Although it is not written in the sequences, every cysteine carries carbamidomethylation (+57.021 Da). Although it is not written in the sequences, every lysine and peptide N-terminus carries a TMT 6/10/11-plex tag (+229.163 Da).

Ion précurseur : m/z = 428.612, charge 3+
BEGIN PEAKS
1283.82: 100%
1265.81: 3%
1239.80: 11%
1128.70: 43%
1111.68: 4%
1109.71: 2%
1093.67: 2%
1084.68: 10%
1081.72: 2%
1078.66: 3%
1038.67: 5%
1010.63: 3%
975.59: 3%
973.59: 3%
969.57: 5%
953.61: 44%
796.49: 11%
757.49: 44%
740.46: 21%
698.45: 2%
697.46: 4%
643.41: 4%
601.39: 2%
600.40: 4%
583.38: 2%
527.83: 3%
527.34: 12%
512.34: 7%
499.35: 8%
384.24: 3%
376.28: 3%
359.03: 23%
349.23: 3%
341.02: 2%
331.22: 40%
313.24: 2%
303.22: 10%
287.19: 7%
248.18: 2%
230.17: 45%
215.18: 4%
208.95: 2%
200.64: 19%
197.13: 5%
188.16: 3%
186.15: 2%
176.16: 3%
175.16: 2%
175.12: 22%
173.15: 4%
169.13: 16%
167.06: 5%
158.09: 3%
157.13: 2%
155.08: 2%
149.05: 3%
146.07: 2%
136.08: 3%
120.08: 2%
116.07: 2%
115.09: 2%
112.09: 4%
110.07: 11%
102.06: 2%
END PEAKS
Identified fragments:
y1+ +R: 175.12
y5+: 757.49
y7+ +PV: 953.61
b1+ +T: 331.22
b3+ +PV: 527.34
b6+ +PGK: 1038.67
b7+ +A: 1109.71
y1-NH3+: 158.09
y4-NH3+: 643.41
y5-NH3+: 740.46
a1+: 303.22
a3+: 499.35
a7+: 1081.72
parent+: 1283.82
internal-PGK: 512.34
internal-PGKA: 583.38
imm R-NH3: 112.09
tag ion: 230.17
Peptide: TPVPGKAR
Assignment confidence: highly likely, 85%
Runners-up: something else (less likely, 15%)
Mods: only the fixed ones
Molecular formula: C52[13C]8H104N14[15N]2O14
Calculated mass: 1282.8127 Da
Bond coverage: 4 of 7
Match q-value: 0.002
Precursor neutral mass: 1282.814 Da
Stretches of unproven order: P2-V3, P4-K6

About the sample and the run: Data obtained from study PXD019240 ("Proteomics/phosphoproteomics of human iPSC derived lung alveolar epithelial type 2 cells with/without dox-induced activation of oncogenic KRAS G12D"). The sample under study is from Homo sapiens. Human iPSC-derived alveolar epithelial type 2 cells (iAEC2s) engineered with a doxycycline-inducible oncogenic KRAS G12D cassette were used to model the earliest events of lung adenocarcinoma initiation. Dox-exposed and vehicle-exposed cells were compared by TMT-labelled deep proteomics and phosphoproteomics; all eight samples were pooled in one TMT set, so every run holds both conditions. The protease here was trypsin. Instrument of acquisition: Q Exactive HF-X. Note that fragments of known charge are reported as if singly charged.